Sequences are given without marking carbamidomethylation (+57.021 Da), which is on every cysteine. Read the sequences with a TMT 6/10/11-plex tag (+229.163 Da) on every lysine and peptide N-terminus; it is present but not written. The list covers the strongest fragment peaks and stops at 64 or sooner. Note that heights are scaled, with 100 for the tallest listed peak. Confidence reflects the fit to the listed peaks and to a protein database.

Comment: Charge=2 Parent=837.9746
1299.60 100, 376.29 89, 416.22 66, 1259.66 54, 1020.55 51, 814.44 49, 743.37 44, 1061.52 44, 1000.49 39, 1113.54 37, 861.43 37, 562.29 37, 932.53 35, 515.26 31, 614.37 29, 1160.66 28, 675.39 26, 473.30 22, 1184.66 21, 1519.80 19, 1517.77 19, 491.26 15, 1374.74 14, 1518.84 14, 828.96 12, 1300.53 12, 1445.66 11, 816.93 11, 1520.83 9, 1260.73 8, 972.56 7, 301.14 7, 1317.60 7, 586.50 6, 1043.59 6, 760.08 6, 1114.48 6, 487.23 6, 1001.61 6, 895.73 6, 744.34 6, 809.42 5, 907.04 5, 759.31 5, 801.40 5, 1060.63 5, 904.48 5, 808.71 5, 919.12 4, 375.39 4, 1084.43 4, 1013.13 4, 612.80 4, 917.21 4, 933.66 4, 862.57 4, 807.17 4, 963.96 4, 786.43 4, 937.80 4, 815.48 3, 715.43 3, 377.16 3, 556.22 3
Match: ADVVEAWIADK [0.99]
Modified residues: only the fixed ones | Formula: C71[13C]8H125N15[15N]2O22 | Intensity explained: 80% | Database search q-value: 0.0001 | Protein match: Spectrin alpha chain, erythrocytic 1 (SPTA1, P02549) | Observed mass: 1673.935 Da
Assigned peaks: 301.14 (b(1)), 376.29 (y(1)), 377.16 (y(1) isotope), 416.22 (b(2)), 473.30 (y(2)-H2O), 487.23 (a(3)), 491.26 (y(2)), 515.26 (b(3)), 562.29 (y(3)), 614.37 (b(4)), 675.39 (y(4)), 715.43 (a(5)), 743.37 (b(5)), 744.34 (b(5) isotope), 786.43 (a(6)), 814.44 (b(6)), 815.48 (b(6) isotope), 828.96 (precursor-H2O 2+), 861.43 (y(5)), 862.57 (y(5) isotope), 932.53 (y(6)), 933.66 (y(6) isotope), 972.56 (a(7)), 1000.49 (b(7)), 1001.61 (b(7) isotope), 1043.59 (y(7)-H2O), 1061.52 (y(7)), 1113.54 (b(8)), 1114.48 (b(8) isotope), 1160.66 (y(8)), 1184.66 (b(9)), 1259.66 (y(9)), 1260.73 (y(9) isotope), 1299.60 (b(10)), 1300.53 (b(10) isotope), 1374.74 (y(10))

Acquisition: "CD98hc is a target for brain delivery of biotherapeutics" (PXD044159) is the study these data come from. organism=Homo sapiens. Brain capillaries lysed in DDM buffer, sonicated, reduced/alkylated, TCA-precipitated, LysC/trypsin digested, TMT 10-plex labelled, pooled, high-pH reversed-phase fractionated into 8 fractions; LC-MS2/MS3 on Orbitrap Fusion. Digestion: trypsin. Instrument used: Orbitrap Fusion. Fragmentation used: CID. Fragments were measured at unit resolution, so match them within 0.5 m/z.